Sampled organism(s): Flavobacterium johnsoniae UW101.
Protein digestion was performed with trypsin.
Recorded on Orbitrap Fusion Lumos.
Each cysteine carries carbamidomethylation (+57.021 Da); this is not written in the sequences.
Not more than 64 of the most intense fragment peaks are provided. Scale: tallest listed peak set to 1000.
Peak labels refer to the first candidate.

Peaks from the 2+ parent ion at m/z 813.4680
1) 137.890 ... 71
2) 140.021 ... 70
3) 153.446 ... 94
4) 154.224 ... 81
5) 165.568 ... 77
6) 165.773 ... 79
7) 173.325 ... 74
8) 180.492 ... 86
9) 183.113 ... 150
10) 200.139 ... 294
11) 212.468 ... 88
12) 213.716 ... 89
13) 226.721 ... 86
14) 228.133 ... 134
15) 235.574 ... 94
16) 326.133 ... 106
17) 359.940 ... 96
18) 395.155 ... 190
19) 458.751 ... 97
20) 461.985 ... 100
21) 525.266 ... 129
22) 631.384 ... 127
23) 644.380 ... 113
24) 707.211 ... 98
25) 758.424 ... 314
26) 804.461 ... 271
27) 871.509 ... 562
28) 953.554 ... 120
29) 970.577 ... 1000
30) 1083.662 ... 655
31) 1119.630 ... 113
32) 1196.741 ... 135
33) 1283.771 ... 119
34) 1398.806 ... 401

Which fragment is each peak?
644.380: y5; 758.424: y6 +N; 871.509: y7 +I; 970.577: y8 +V; 1083.662: y9 +I; 1196.741: y10 +L; 1283.771: y11 +S; 1398.806: y12 +D; 228.133: b2 +QV; 953.554: y8-NH3; 326.133: b3-NH3; 525.266: b5-H2O; 200.139: a2; 804.461: prec-H2O++

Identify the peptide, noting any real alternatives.
- QVDSLIVINNNKLR 99%

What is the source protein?
Cell division protein FtsZ (ftsZ, A5FIX1), residues 166 to 179.

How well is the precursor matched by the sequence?
Theory gives m/z 813.4703; the error is then -2.8 ppm.

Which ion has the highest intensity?
Ion: y8. m/z: 970.577. Corresponds to the last 8 residues (VINNNKLR), charge 1+.

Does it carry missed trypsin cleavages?
missed=1; after K12.